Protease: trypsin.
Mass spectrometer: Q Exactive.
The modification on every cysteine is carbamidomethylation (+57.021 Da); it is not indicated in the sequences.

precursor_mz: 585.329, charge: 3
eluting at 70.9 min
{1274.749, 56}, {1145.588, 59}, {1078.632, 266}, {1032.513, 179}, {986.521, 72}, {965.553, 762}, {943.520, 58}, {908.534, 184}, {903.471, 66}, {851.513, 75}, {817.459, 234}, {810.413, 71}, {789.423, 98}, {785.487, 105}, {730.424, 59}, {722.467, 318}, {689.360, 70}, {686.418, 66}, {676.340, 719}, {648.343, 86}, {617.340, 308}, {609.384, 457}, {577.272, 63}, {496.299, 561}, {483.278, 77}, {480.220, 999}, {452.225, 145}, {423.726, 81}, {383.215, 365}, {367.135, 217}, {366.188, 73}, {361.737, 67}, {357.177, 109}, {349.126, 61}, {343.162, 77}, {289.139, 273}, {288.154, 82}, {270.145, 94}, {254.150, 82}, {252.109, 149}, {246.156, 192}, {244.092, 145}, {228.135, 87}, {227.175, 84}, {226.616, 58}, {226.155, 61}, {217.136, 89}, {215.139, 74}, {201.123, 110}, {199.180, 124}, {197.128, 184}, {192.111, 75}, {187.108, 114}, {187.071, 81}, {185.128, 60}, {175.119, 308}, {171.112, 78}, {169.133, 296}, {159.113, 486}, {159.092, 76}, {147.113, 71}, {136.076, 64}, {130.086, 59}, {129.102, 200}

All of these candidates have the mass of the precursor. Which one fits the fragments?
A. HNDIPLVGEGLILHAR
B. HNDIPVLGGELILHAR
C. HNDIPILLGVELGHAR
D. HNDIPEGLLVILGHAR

The answer is HNDIPVLGGELILHAR, option B.

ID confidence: almost certain, 99%
Matched peaks: 169.13: internal PV-CO; 171.11: internal LG; 175.12: y1+; 187.07: internal GE; 192.11: y3++; 197.13: internal PV; 199.18: internal LI-CO; 227.18: internal LI; 228.14: internal LGG; 244.09: internal GGE; 246.16: y2+; 252.11: b2+; 289.14: b5++; 343.16: internal NDI; 349.13: b3-H2O+; 357.18: internal LGGE; 361.74: y6++; 366.19: y3-NH3+; 367.14: b3+; 383.22: y3+; 423.73: b8++; 452.23: a4+; 480.22: b4+; 483.28: y9++; 496.30: y4+; 577.27: b5+; 609.38: y5+; 648.34: a6+; 676.34: b6+; 722.47: y6+; 789.42: b7+; 851.51: y7+; 903.47: b9+; 908.53: y8+; 965.55: y9+; 1032.51: b10+; 1078.63: y10+; 1145.59: b11+; 1274.75: y12+